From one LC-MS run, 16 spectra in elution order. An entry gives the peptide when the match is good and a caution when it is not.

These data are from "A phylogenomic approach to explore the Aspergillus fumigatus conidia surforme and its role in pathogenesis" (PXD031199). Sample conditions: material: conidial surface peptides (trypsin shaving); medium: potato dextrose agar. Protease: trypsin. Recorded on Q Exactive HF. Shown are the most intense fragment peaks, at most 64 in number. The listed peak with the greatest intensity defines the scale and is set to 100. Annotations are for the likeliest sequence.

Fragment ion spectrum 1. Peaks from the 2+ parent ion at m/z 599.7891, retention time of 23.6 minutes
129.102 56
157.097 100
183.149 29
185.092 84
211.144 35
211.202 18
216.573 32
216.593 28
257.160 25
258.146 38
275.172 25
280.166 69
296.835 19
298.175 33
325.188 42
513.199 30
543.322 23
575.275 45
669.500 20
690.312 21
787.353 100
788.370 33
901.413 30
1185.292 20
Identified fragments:
  275.172 y2
  575.275 y5
  690.312 y6
  787.353 y7
  901.413 y8
  185.092 b2
  298.175 b3
  129.102 y1-H2O
  257.160 y2-H2O
  258.146 y2-NH3
  280.166 b3-H2O
  157.097 a2
  183.149 internal-PL-CO
  211.144 internal-PL
  325.188 internal-PLN
  513.199 internal-PDAND
Best hit: SPLNPDANDQK
Chance of being right: 99%
Alternatives: nothing close
Error: +0.9 ppm; Share of listed intensity explained: 80%; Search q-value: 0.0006; Source protein: Extracellular protein, putative (AFUA_6G10930, Q4WM72)

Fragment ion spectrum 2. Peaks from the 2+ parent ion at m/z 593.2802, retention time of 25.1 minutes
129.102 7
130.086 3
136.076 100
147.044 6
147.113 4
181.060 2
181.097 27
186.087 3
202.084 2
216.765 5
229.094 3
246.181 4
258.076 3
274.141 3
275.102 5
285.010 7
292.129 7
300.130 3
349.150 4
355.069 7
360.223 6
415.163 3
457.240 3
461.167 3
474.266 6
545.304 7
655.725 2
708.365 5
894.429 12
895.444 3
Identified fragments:
  147.113 y1
  246.181 y2
  360.223 y3
  474.266 y4
  545.304 y5
  708.365 y6
  894.429 y8
  292.129 b2
  349.150 b3
  129.102 y1-H2O
  130.086 y1-NH3
  457.240 y4-NH3
  275.102 b2-NH3
  461.167 b4-NH3
  186.087 internal-QG
  229.094 internal-NN
  300.130 internal-ANN
  136.076 imm(Y)
Best hit: YQGEYANNVK
Chance of being right: 99%
Alternatives: nothing close
Error: -0.3 ppm; Share of listed intensity explained: 73%; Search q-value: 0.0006; Source protein: Probable glucan 1,3-beta-glucosidase A (exgA, Q4WK60)

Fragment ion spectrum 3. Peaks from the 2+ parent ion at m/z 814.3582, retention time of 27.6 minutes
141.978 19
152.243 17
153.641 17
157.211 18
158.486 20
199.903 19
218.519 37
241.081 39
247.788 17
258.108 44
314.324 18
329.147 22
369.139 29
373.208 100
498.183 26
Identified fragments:
  373.208 y3
  241.081 b2
  369.139 b3
  498.183 b4
  258.108 internal-EQ
  329.147 internal-QEA
Best hit: [Gln->pyro-Glu]-QEQEAEQASEAAPEK
Chance of being right: 90%
Alternatives: nothing close
Error: +0.6 ppm; Share of listed intensity explained: 59%; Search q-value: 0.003; Source protein: Uncharacterized protein (AFUA_1G13670, E9R0F1)

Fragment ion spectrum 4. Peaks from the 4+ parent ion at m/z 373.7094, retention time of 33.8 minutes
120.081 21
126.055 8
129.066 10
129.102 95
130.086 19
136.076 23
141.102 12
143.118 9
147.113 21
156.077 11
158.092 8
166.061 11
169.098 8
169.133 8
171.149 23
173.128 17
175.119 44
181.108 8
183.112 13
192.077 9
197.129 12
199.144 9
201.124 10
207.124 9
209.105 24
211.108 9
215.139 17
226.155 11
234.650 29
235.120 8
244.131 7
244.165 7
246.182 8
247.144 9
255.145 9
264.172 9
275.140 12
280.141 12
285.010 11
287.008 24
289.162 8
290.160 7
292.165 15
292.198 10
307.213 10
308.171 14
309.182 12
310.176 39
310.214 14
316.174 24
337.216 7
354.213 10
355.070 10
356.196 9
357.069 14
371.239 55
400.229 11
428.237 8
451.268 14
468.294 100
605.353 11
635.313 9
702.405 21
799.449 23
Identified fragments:
  175.119 y1
  371.239 y3
  468.294 y4
  234.650 y4++
  605.353 y5
  702.405 y6
  799.449 y7
  400.229 y7++
  158.092 y1-NH3
  354.213 y3-NH3
  451.268 y4-NH3
  280.141 internal-AHA
  308.171 internal-VAH
Best hit: NTVVAHAPPHPPVR
Chance of being right: 90%
Alternatives: nothing close
Error: -1.4 ppm; Share of listed intensity explained: 33%; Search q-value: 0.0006; Source protein: GPI anchored protein, putative (AFUA_4G09600, Q4WPK6)

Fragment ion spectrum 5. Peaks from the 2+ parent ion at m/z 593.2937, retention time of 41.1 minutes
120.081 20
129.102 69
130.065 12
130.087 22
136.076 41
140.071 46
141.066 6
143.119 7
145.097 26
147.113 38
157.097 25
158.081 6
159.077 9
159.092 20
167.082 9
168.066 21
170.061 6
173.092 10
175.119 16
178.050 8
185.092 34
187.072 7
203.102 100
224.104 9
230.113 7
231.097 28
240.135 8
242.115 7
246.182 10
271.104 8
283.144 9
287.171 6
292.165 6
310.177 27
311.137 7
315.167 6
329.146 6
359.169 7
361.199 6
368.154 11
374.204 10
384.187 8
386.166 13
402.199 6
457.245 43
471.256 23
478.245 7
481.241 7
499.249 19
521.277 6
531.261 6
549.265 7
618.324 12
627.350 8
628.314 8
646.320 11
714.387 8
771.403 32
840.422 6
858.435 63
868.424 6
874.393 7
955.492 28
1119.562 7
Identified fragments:
  147.113 y1
  310.177 y2
  457.245 y3
  627.350 y5
  714.387 y6
  771.403 y7
  858.435 y8
  955.492 y9
  478.245 y9++
  231.097 b2
  129.102 y1-H2O
  130.087 y1-NH3
  292.165 y2-H2O
  840.422 y8-H2O
  203.102 a2
  157.097 internal-PS-CO
  167.082 internal-PS-H2O
  185.092 internal-PS
  224.104 internal-PSG-H2O
  242.115 internal-PSG
  283.144 internal-FY-CO
  311.137 internal-FY
  315.167 internal-GSGI
  329.146 internal-PSGS
  386.166 internal-PSGSG
  481.241 internal-GIFY
  499.249 internal-PSGSGI
  120.081 imm(F)
  136.076 imm(Y)
Best hit: TEPSGSGIFYK
Chance of being right: 99%
Alternatives: nothing close
Error: +1.3 ppm; Share of listed intensity explained: 65%; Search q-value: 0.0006

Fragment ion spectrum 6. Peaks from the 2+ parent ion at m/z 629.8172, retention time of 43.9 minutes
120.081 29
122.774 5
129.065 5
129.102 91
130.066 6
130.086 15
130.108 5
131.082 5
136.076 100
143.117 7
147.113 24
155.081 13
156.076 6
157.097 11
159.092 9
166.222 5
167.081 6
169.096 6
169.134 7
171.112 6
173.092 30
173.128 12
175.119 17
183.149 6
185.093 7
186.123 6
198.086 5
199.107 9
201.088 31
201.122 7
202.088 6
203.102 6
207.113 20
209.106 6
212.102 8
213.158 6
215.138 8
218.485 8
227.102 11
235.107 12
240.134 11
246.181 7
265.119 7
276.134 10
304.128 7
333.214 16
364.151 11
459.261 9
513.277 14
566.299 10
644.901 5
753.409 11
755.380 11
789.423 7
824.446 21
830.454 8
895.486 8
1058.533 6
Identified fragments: no assignments
Best hit: no peptide assigned

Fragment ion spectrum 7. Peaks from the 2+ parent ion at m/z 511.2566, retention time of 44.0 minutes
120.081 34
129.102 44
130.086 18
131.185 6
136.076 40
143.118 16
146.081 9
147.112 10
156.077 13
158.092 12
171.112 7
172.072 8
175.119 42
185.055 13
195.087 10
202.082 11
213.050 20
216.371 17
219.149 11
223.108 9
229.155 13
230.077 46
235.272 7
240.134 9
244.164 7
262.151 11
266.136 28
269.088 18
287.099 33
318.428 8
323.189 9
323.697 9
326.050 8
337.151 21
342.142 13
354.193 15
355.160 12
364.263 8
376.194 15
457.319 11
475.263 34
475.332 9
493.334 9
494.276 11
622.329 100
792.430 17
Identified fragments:
  175.119 y1
  262.151 y2
  376.194 y3
  475.263 y4
  622.329 y5
  792.430 y7
  230.077 b2
  287.099 b3
  158.092 y1-NH3
  213.050 b2-NH3
  269.088 b3-H2O
  202.082 a2
  143.118 internal-GI-CO
  171.112 internal-GI
  172.072 internal-NG
  120.081 imm(F)
Best hit: DNGIFVNSR
Chance of being right: 99%
Alternatives: nothing close
Error: -0.2 ppm; Share of listed intensity explained: 51%; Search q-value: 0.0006

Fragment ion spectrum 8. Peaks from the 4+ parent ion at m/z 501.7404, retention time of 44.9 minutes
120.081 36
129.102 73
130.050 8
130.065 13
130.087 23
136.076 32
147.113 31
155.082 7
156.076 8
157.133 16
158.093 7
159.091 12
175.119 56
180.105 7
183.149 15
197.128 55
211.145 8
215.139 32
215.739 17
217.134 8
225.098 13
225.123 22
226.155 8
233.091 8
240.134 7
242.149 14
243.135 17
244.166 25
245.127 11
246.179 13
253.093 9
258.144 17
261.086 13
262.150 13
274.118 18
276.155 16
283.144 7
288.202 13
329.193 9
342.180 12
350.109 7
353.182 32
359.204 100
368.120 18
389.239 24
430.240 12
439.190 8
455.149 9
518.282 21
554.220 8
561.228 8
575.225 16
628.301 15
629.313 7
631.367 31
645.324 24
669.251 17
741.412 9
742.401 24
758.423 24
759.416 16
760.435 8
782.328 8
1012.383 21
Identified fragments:
  175.119 y1
  262.150 y2
  359.204 y3
  180.105 y3++
  430.240 y4
  368.120 b3
  455.149 b4
  554.220 b5
  669.251 b6
  782.328 b7
  1012.383 b9
  575.225 b10++
  158.093 y1-NH3
  245.127 y2-NH3
  342.180 y3-NH3
  350.109 b3-H2O
  240.134 internal-AAP
  439.190 internal-DHSV
Best hit: DDHSVDIDDHILQAAPSR
Chance of being right: 99%
Alternatives: nothing close
Error: -1.0 ppm; Share of listed intensity explained: 28%; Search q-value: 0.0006; Source protein: GPI anchored protein, putative (AFUB_066710, B0Y6F1)

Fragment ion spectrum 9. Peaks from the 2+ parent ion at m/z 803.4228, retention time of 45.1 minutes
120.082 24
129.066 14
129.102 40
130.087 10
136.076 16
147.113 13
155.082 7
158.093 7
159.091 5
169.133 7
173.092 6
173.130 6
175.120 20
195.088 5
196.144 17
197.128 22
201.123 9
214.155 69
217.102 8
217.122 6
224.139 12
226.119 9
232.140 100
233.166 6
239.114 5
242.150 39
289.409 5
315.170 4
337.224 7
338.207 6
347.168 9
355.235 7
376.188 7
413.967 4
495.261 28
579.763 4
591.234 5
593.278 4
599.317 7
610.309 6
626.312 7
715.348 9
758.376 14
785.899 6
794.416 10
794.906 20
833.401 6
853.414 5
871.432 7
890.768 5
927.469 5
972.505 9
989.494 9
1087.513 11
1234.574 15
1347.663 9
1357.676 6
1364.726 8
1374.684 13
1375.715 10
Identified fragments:
  175.120 y1
  232.140 y2
  347.168 y3
  495.261 y9++
  626.312 y11++
  242.150 b2
  355.235 b3
  158.093 y1-NH3
  715.348 y6-NH3
  871.432 y8-NH3
  1087.513 y10-NH3
  1234.574 y11-NH3
  1347.663 y12-NH3
  224.139 b2-H2O
  337.224 b3-H2O
  338.207 b3-NH3
  599.317 b5-H2O
  758.376 b7-NH3
  1357.676 b12-NH3
  214.155 a2
  794.416 parent-H2O++
  794.906 parent-NH3++
  173.130 internal-VT-CO
  201.123 internal-VT
  376.188 internal-IFD
  120.082 imm(F)
Best hit: QIIFDTGVTQRDGR
Chance of being right: 90%
Alternatives: nothing close
Error: +2.5 ppm; Share of listed intensity explained: 60%; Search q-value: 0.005; Source protein: Multicopper oxidase abr1 (abr1, Q4WZB4)

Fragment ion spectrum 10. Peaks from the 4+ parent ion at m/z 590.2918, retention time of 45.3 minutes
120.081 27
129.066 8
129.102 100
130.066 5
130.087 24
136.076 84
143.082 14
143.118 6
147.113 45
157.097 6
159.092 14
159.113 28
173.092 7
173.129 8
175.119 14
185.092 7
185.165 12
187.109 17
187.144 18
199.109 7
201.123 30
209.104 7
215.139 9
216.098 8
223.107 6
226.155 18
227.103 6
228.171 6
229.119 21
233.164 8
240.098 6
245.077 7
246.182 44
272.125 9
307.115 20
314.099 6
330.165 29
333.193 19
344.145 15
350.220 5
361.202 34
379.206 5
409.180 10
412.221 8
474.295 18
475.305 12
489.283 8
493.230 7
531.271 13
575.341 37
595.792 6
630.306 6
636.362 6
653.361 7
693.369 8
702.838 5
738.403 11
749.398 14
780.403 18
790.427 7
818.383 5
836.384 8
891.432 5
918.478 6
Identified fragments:
  147.113 y1
  246.182 y2
  474.295 y4
  575.341 y5
  738.403 y6
  229.119 b2
  344.145 b3
  595.792 b11++
  702.838 b13++
  129.102 y1-H2O
  130.087 y1-NH3
  228.171 y2-H2O
  201.123 a2
  272.125 internal-GVD
  330.165 internal-TLD
  379.206 internal-LQH
  409.180 internal-HGVD
  412.221 internal-DPKA
  493.230 internal-YTLD
  653.361 internal-PKADLQ
  136.076 imm(Y)
Best hit: VEDPKADLQHGVDESYTLDVK
Chance of being right: 99%
Alternatives: nothing close
Error: -0.3 ppm; Share of listed intensity explained: 52%; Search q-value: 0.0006; Source protein: Beta-hexosaminidase (AFUA_8G05020, Q4WCB5)

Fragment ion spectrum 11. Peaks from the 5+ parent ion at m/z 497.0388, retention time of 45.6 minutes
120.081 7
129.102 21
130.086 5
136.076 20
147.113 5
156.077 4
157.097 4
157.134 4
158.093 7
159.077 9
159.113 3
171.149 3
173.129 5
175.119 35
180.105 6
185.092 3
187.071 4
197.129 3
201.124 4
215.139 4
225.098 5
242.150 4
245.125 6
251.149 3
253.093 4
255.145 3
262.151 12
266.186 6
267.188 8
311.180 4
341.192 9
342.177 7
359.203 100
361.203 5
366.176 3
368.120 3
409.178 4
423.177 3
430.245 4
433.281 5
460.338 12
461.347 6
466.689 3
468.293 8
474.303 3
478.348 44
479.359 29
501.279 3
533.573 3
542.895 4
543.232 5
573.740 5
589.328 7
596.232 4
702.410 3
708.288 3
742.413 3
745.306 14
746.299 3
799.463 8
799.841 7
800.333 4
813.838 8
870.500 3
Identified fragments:
  175.119 y1
  262.151 y2
  359.203 y3
  180.105 y3++
  430.245 y4
  501.279 y5
  742.413 y7
  187.071 b2
  708.288 b6
  423.177 b7++
  466.689 b8++
  573.740 b10++
  745.306 b13++
  813.838 b14++
  542.895 b14+++
  158.093 y1-NH3
  245.125 y2-NH3
  341.192 y3-H2O
  342.177 y3-NH3
  159.077 a2
  157.097 internal-PS-CO
  185.092 internal-PS
  225.098 internal-HS
  242.150 internal-LQ
  251.149 internal-HI
  253.093 internal-DH
  366.176 internal-DHI
  368.120 internal-DDH
  136.076 imm(Y)
  543.232 b14+++ M+1
Best hit: DAYKDDHSVDIDDHILQAAPSR
Chance of being right: 99%
Alternatives: nothing close
Error: +0.3 ppm; Share of listed intensity explained: 55%; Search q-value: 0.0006; Source protein: GPI anchored protein, putative (AFUB_066710, B0Y6F1)

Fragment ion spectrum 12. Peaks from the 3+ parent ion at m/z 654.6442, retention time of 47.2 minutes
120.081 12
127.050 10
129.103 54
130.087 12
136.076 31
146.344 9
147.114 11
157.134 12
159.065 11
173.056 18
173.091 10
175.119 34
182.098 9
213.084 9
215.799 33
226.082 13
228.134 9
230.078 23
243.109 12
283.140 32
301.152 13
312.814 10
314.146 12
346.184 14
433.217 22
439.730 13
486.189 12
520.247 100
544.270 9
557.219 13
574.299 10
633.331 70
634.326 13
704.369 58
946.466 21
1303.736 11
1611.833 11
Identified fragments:
  175.119 y1
  346.184 y3
  433.217 y4
  520.247 y5
  633.331 y6
  704.369 y7
  946.466 y9
  173.056 b2
  230.078 b3
  173.091 internal-TA
  228.134 internal-IN
  243.109 internal-NQ
  314.146 internal-NQA
Best hit: GDGVTDDTAAINQAISSGNR
Chance of being right: 90%
Alternatives: nothing close
Error: +1.1 ppm; Share of listed intensity explained: 52%; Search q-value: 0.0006; Source protein: Exo-beta-1,3-glucanase Exg0 (AFUA_1G14450, E9R226)

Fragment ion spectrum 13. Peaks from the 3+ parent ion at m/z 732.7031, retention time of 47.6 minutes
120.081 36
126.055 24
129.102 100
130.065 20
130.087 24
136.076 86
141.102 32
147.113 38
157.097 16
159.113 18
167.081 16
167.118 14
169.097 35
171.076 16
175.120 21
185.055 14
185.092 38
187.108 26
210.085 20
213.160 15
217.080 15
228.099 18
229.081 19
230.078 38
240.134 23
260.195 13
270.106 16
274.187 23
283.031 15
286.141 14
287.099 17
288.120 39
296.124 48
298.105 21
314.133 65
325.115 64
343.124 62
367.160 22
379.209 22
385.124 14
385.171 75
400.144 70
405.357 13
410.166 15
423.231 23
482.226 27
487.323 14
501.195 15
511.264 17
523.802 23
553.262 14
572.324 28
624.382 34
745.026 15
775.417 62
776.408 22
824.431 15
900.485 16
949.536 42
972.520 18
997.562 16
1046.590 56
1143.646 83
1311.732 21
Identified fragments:
  147.113 y1
  260.195 y2
  487.323 y4
  624.382 y5
  949.536 y8
  1046.590 y9
  523.802 y9++
  1143.646 y10
  572.324 y10++
  1311.732 y12
  229.081 b2
  343.124 b3
  400.144 b4
  501.195 b5
  129.102 y1-H2O
  130.087 y1-NH3
  325.115 b3-H2O
  240.134 internal-APA
  270.106 internal-SEA-H2O
  286.141 internal-TPS
  287.099 internal-DNG
  288.120 internal-SEA
  296.124 internal-PSE-H2O
  314.133 internal-PSE
  385.171 internal-PSEA
  482.226 internal-PSEAP
  553.262 internal-PSEAPA
Best hit: [Acetyl]-ADNGTPSEAPAPPPVEHLNIK
Chance of being right: 99%
Alternatives: nothing close
Error: +0.7 ppm; Share of listed intensity explained: 55%; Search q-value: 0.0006; Source protein: Ubiquitin-like modifier SUMO, putative (AFUA_1G10850, Q4WT20)

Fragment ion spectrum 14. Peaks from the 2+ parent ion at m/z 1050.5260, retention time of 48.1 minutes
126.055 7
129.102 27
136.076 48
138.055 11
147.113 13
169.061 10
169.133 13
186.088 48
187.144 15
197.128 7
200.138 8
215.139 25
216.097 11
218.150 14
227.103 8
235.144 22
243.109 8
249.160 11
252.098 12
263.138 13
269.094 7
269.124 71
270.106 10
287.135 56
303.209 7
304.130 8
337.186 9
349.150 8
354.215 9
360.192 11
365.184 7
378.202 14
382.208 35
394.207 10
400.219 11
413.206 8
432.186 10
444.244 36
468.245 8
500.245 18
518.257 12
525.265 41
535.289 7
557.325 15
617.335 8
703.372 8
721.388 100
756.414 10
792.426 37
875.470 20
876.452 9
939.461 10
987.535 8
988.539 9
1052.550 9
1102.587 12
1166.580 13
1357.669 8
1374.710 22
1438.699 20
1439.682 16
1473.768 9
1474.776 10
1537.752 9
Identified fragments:
  147.113 y1
  468.245 y4
  525.265 y5
  721.388 y7
  792.426 y8
  939.461 y9
  1052.550 y10
  1166.580 y12
  1438.699 y15
  186.088 b2
  287.135 b3
  400.219 b4
  129.102 y1-H2O
  703.372 y7-H2O
  988.539 y10-CH4SO
  1102.587 y12-CH4SO
  1374.710 y15-CH4SO
  1473.768 y16-CH4SO
  169.061 b2-NH3
  269.124 b3-H2O
  270.106 b3-NH3
  382.208 b4-H2O
  169.133 internal-PV-CO
  187.144 internal-TL-CO
  197.128 internal-PV
  215.139 internal-TL
  216.097 internal-TN
  235.144 internal-YV-CO
  263.138 internal-YV
  360.192 internal-TLY-H2O
  378.202 internal-TLY
  136.076 imm(Y)
  1474.776 y16-CH4SO M+1
Best hit: GQTLYVGTNGGLM[Oxidation]APVGGTYK
Chance of being right: 99%
Alternatives: nothing close
Error: +0.8 ppm; Share of listed intensity explained: 69%; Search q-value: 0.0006

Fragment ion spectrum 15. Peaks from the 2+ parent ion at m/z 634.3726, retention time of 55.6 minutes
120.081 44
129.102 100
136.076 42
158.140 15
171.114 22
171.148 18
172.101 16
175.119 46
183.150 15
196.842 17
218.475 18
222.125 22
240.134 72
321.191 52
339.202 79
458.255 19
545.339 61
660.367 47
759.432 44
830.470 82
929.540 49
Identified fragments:
  175.119 y1
  545.339 y5
  660.367 y6
  759.432 y7
  830.470 y8
  929.540 y9
  240.134 b2
  339.202 b3
  222.125 b2-H2O
  321.191 b3-H2O
  171.114 internal-VA
Best hit: [Gln->pyro-Glu]-QKVVAVDVASLR
Chance of being right: 99%
Alternatives: nothing close
Error: +0.8 ppm; Share of listed intensity explained: 65%; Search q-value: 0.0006

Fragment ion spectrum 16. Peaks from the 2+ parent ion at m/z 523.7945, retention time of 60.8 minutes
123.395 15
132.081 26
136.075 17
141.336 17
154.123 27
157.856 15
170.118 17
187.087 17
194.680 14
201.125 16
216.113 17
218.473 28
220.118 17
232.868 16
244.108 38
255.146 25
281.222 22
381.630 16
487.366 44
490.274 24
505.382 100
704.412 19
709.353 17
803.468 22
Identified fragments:
  490.274 y4
  704.412 y6
  803.468 y7
  244.108 b2
  255.146 y2-NH3
  216.113 a2
Best hit: GWVTLFAPR
Chance of being right: 65%
Alternatives: nothing close